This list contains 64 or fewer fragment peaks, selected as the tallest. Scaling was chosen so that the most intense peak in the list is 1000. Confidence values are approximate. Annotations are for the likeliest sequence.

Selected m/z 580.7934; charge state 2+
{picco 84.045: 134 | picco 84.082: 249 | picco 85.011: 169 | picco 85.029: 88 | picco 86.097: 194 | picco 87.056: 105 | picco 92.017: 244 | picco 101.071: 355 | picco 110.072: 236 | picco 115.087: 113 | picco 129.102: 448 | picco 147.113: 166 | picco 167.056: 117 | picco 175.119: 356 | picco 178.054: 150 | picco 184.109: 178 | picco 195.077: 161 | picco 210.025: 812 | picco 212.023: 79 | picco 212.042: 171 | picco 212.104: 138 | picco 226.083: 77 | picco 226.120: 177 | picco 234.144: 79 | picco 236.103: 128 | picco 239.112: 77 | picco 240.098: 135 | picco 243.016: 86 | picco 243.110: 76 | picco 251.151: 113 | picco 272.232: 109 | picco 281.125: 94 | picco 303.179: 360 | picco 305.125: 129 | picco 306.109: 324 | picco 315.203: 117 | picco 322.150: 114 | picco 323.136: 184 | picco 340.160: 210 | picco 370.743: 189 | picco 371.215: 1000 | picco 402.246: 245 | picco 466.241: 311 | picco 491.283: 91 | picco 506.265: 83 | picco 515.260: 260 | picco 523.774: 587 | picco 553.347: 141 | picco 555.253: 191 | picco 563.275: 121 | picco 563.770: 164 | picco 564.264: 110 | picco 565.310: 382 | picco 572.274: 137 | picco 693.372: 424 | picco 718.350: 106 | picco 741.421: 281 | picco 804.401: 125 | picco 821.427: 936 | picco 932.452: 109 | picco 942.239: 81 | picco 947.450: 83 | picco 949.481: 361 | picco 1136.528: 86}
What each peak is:
175.119 → y1
303.179 → y2
402.246 → y3
565.310 → y4
693.372 → y5
821.427 → y6
949.481 → y7
523.774 → y8++
212.104 → b2
340.160 → b3
804.401 → y6-NH3
932.452 → y7-NH3
515.260 → y8-NH3++
195.077 → b2-NH3
322.150 → b3-H2O
323.136 → b3-NH3
87.056 → a1
184.109 → a2
572.274 → precursor-NH3++
84.045 → imm. Q-NH3
101.071 → imm. Q
Hits:
  NPQQQYVQR (very high, 99%)
Modifications: none | Molecular formula: C49H77N17O16 | Error: -1.0 ppm | Share of listed intensity explained: 42% | Bonds covered: 8 of 8 | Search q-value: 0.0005 | From protein: RNA helicase (LOC107762362, A0A1S3X8T3) | Residues: 39-47 | Measured neutral mass: 1159.572 Da | Order not shown by the fragments: none

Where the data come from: Sample origin: Nicotiana benthamiana. The sample: material: leaves; extract: immunoprecipitation. Proteolytic enzyme: trypsin. Note that the instrument was Q Exactive.